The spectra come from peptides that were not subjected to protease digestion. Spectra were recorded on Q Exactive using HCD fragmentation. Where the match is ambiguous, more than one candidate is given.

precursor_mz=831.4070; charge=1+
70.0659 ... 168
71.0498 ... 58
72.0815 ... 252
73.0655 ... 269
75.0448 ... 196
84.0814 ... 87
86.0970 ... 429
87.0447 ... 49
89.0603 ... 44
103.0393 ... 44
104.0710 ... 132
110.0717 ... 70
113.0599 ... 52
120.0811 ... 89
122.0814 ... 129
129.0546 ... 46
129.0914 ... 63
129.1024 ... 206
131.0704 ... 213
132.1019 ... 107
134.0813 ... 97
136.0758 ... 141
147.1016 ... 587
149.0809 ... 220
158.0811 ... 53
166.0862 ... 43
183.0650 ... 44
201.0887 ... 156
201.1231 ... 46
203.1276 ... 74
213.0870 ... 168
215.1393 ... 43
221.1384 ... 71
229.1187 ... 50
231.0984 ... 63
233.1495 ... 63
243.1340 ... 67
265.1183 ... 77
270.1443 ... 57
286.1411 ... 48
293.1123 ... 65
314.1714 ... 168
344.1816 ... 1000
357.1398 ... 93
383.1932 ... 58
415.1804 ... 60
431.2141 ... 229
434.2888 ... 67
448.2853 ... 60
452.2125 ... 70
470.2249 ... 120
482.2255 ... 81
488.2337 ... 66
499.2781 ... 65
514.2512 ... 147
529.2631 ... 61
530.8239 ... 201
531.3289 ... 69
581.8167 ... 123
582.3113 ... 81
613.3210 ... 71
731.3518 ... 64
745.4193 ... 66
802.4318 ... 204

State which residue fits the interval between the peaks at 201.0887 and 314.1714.
That is a gap of 113.0827, so it matches leucine or isoleucine (L/I) (residue mass 113.0841).

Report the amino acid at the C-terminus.
That is leucine or isoleucine (L/I).

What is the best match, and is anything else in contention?
AELSSPDL
Confidence: 99%
Competing matches: none

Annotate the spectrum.
Imm-P = 70.0659, Imm-L/I = 86.0970, y(1) = 132.1019, b(2) = 201.0887, y(2)-H2O = 229.1187, b(3) = 314.1714, y(3) = 344.1816, b(4)-H2O = 383.1932, y(4) = 431.2141, b(5)-H2O = 470.2249, b(5) = 488.2337, y(6)-H2O = 613.3210

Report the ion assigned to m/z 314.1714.
The m/z 314.1714 peak is b(3), meaning the first 3 residues (AEL), charge 1+.